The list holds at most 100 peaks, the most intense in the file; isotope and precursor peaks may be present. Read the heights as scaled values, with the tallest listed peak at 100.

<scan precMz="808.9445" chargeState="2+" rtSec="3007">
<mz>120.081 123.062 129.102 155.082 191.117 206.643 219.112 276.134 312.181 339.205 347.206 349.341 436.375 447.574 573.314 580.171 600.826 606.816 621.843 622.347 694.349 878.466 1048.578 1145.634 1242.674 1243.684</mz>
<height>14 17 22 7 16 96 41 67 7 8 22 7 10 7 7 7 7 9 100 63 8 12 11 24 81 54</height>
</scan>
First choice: AFGVPPGLAIGVFSER (confidence 90%)
Chemical formula: C76H117N19O20 | Calculated mass: 1615.8722 Da | Matched intensity: 70% | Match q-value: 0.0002 | Protein: Alanine--glyoxylate aminotransferase family protein (PFDSM3638_07380, A0A5C0XQV0) | Location: 206-221 | Taxon: Pyrococcus furiosus
Fragment assignments: 694.35 (y6) | 878.47 (y8) | 1048.58 (y10) | 1145.63 (y11) | 573.31 (y11++) | 1242.67 (y12) | 621.84 (y12++) | 219.11 (b2) | 276.13 (b3) | 191.12 (a2) | 155.08 (internal PG) | 120.08 (Imm-F) | 622.35 (y12++ isotope) | 1243.68 (y12 isotope)

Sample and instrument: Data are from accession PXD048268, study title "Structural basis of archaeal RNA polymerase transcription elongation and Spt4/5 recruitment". The sample analysed here came from Pyrococcus furiosus. Experimental condition: strain: HisOnly; material: His-tag affinity eluate from cell lysate; genotype: plasmid expressing 6xHis-tag only; treatment: pulldown bait: His-tag only (control); time: 12 hours growth; medium: half-strength SME with yeast extract, peptone, pyruvate; setting: 95 °C, anaerobic. Digestion enzyme: trypsin. The peptides were measured on Q Exactive HF.